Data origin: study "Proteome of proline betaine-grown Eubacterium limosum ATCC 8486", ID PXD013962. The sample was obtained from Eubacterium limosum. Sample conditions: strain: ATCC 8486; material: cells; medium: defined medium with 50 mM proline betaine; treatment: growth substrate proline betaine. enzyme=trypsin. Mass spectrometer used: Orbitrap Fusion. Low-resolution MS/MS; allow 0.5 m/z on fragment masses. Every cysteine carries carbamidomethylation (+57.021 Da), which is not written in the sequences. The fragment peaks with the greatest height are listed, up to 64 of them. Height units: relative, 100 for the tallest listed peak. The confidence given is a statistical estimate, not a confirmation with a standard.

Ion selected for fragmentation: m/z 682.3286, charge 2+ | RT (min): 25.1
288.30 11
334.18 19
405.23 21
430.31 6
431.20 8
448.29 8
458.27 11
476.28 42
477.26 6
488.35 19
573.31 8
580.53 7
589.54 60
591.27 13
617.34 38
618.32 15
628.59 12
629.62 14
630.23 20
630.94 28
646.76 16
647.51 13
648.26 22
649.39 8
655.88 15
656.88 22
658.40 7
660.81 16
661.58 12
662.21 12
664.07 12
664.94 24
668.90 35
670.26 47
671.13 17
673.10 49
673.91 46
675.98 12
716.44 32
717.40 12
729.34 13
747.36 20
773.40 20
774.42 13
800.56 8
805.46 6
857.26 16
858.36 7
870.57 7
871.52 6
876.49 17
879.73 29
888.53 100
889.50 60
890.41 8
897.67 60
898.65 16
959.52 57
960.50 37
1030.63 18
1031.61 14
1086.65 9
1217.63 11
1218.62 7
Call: GEFAAN(deam)GVENNLK
Match confidence: very high
Error: +0.8 ppm; Intensity explained: 58%; Backbone bonds with an ion: 9 of 12; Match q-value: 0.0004; Order not shown by the fragments: G1-E2, N10-L12
Annotated peaks:
* 334.18 = b3
* 405.23 = b4
* 448.29 = a5
* 458.27 = b5-H2O
* 476.28 = b5
* 477.26 = b5+i
* 488.35 = y4
* 573.31 = b6-H2O
* 580.53 = y11-H2O^2
* 589.54 = y11^2
* 591.27 = b6
* 617.34 = y5
* 618.32 = y5+i
* 630.23 = b7-H2O
* 648.26 = b7
* 649.39 = b7+i
* 673.10 = parent-H2O^2
* 716.44 = y6
* 717.40 = y6+i
* 729.34 = b8-H2O
* 747.36 = b8
* 773.40 = y7
* 870.57 = y8-H2O
* 876.49 = b9
* 888.53 = y8
* 889.50 = y8+i
* 959.52 = y9
* 960.50 = y9+i
* 1030.63 = y10
* 1031.61 = y10+i
* 1217.63 = b12
* 1218.62 = b12+i